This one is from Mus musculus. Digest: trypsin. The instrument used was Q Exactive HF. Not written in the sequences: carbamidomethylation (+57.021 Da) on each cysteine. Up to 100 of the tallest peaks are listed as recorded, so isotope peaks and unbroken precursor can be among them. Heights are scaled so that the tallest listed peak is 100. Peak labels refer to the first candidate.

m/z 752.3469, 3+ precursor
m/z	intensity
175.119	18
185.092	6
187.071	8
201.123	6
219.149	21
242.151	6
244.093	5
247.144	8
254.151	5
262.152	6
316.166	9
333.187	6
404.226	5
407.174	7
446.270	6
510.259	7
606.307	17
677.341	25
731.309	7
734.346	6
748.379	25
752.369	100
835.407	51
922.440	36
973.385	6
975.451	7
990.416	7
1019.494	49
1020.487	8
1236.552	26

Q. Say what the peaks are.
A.
175.119 → y1
185.092 → int PS
219.149 → a2
247.144 → b2
262.152 → y2
316.166 → y3-NH3
333.187 → y3
407.174 → b3
446.270 → y4
510.259 → y10^2
606.307 → y5
677.341 → y6
748.379 → y7
835.407 → y8
922.440 → y9
975.451 → b9
1019.494 → y10
1236.552 → b11

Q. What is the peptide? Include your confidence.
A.
  VFCVSSHGTFNPSSAACLASR - near certain, 99%

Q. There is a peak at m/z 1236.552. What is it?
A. The ion observed at m/z 1236.552 is b11. It represents the first 11 residues (VFCVSSHGTFN), charge 1+.